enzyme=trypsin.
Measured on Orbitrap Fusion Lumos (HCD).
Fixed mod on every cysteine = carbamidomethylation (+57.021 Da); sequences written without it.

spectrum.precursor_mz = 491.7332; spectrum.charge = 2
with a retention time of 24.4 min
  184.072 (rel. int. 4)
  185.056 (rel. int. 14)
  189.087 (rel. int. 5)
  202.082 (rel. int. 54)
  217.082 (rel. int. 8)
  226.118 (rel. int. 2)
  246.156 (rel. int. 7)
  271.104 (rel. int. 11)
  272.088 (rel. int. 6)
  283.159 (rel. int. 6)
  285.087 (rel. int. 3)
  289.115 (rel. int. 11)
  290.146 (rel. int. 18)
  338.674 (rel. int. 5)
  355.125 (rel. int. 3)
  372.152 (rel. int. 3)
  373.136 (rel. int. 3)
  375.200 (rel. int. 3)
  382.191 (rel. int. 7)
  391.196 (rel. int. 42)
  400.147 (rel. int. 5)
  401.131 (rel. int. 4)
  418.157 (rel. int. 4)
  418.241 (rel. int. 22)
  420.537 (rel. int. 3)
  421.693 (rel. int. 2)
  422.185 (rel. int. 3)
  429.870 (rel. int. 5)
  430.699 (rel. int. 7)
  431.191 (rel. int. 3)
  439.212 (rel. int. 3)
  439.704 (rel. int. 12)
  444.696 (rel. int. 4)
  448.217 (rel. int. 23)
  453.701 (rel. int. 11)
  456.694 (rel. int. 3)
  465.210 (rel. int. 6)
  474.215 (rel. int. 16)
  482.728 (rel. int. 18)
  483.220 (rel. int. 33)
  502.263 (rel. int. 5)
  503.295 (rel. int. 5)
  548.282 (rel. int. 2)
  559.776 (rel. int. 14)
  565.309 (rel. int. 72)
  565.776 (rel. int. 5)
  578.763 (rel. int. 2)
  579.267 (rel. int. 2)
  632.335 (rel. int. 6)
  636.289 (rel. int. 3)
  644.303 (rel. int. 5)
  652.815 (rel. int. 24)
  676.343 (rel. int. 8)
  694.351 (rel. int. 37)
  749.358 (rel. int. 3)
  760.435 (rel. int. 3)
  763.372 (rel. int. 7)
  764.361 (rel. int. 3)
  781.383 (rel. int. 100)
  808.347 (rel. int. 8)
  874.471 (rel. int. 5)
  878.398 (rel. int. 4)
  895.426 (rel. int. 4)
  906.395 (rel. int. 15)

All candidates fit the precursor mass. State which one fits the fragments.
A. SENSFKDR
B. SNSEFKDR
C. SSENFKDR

It is B, SNSEFKDR.

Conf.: 0.99
Interpreted peaks:
b_2-H2O 184.072
b_2-NH3 185.056
int SE-CO 189.087
b_2 202.082
int SE 217.082
b_3-H2O 271.104
b_3-NH3 272.088
y_4(2+) 283.159
b_3 289.115
y_2 290.146
y_5-H2O(2+) 338.674
y_6-H2O(2+) 382.191
y_6(2+) 391.196
b_4-H2O 400.147
b_4-NH3 401.131
b_4 418.157
y_3 418.241
y_7-H2O(2+) 439.212
y_7-NH3(2+) 439.704
y_7(2+) 448.217
p-H2O(2+) 482.728
p-NH3(2+) 483.220
y_4-NH3 548.282
y_4 565.309
y_5-H2O 676.343
y_5 694.351
y_6-H2O 763.372
y_6-NH3 764.361
y_6 781.383
b_7 808.347
y_7-NH3 878.398
y_7 895.426